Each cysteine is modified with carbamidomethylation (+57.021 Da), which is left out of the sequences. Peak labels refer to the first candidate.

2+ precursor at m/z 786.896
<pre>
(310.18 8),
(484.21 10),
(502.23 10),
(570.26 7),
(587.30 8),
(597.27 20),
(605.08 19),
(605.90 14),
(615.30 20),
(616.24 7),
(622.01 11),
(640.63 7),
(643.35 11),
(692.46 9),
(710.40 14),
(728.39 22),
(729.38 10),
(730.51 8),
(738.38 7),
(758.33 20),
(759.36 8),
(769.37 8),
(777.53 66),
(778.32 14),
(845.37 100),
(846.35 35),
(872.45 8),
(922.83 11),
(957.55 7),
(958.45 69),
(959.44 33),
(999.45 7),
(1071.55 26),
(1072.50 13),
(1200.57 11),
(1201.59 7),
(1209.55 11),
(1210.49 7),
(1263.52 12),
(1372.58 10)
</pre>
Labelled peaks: 310.18 = y2+ | 643.35 = y5+ | 758.33 = y6+ | 845.37 = y7+ | 958.45 = y8+ | 1071.55 = y9+ | 1200.57 = y10+ | 1372.58 = y12+ | 502.23 = b5+ | 615.30 = b6+ | 728.39 = b7+ | 1263.52 = b12+ | 484.21 = b5-H2O+ | 597.27 = b6-H2O+ | 710.40 = b7-H2O+ | 999.45 = b10-H2O+ | 587.30 = a6+ | 777.53 = parent-H2O++ | 616.24 = b6+ M+1 | 729.38 = b7+ M+1 | 759.36 = y6+ M+1 | 846.35 = y7+ M+1 | 959.44 = y8+ M+1 | 1072.50 = y9+ M+1 | 1201.59 = y10+ M+1
Rank 1: LSGDELLSDSFVYK - 0.99
Modifications: none | Molecular formula: C71H109N15O25 | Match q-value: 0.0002 | Protein: TCTP domain-containing protein (KP509_36G052900, A0A8T2QBY6) | Location: 8-21

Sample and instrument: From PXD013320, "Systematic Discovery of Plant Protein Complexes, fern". Sample origin: Ceratopteris richardii. Digest: trypsin. Acquisition was done on Orbitrap Fusion. MS2 resolution: low (0.5 m/z tolerance).